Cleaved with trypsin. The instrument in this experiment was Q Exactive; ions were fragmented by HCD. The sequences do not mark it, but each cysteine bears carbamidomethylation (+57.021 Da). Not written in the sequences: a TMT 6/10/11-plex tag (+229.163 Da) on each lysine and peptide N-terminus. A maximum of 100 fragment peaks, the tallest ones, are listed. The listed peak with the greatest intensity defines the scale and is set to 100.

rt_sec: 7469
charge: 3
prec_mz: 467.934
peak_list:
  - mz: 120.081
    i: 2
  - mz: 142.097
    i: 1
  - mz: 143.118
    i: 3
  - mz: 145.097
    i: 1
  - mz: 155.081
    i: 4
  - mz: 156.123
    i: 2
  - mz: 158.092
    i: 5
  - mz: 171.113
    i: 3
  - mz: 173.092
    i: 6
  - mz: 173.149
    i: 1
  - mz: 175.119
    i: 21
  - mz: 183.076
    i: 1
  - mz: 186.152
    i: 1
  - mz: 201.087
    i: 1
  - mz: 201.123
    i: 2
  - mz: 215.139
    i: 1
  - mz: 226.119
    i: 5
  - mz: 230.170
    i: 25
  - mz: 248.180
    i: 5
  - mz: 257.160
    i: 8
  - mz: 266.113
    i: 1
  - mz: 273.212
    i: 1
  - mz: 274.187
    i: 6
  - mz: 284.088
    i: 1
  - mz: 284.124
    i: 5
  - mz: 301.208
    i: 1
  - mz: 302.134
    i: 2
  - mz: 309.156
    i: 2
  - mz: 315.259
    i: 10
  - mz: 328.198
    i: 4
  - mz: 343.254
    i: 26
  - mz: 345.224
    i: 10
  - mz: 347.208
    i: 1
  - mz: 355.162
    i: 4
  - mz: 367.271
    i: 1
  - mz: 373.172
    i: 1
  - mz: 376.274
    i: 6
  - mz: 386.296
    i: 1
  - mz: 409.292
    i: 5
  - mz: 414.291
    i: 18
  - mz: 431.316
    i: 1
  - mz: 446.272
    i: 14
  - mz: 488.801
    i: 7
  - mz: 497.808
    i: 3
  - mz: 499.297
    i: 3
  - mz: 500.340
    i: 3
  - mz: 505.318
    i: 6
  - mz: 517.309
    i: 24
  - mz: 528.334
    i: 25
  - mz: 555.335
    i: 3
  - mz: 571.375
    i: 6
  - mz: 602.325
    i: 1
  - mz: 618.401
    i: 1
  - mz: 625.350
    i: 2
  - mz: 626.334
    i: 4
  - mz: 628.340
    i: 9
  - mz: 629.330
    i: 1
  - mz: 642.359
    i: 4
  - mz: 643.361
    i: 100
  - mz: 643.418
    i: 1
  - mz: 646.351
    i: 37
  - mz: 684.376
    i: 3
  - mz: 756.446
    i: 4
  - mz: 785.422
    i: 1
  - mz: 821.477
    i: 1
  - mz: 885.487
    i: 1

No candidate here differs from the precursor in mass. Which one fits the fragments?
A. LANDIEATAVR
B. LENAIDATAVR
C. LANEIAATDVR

LANDIEATAVR (A). The counts of b and y ions that match are 12 for A, 7 for B and 5 for C.

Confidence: high
Fragment assignments: 643.361 [b4]; 646.351 [y6]; 343.254 [b1]; 528.334 [b3]; 230.170 [cleaved tag]; 517.309 [y5]; 175.119 [y1]; 414.291 [b2]; 446.272 [y4]; 315.259 [a1]; 345.224 [y3]; 628.340 [y6-H2O]; 257.160 [y2-NH3]; 173.092 [int(AT)]; 274.187 [y2]; 158.092 [y1-NH3]; 284.124 [int(EAT-H2O)]; 626.334 [b4-NH3]; 155.081 [int(AT-H2O)]; 756.446 [b5]; 328.198 [y3-NH3]; 143.118 [int(AV-CO)]; 500.340 [a3]; 171.113 [int(AV)]; 499.297 [y5-H2O]; 302.134 [int(EAT)]; 625.350 [b4-H2O]; 145.097 [int(AT-CO)]; 183.076 [int(EA-H2O)]; 885.487 [b6]; 629.330 [y6-NH3]; 373.172 [int(EATA)]; 386.296 [a2]; 201.087 [int(EA)]